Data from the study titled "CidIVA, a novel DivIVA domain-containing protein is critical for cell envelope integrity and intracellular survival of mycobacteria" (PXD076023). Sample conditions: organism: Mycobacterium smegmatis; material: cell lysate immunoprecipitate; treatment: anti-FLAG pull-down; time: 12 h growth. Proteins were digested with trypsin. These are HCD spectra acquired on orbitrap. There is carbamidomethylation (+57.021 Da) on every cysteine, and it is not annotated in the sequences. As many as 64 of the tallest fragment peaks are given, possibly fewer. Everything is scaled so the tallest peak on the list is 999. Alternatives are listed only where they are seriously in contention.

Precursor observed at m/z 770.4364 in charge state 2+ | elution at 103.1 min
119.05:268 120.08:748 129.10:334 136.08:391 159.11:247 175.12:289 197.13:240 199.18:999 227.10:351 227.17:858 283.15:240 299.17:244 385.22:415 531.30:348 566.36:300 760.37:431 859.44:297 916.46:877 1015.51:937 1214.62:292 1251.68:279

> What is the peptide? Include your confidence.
{"LLVGAAVGVGGDAWVR": "near certain"}

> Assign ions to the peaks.
y1 175.12
a2 199.18
b2 227.17
internal-VGAA 299.17
y4 531.30
y7 760.37
y8 859.44
y9 916.46
y10 1015.51
y13 1214.62

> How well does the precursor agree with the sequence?
Referenced to the computed m/z of 770.4357, the error is +0.9 ppm.

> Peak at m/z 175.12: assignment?
m/z: 175.12 | Ion: y1 | Description: the last residue (R), charge 1+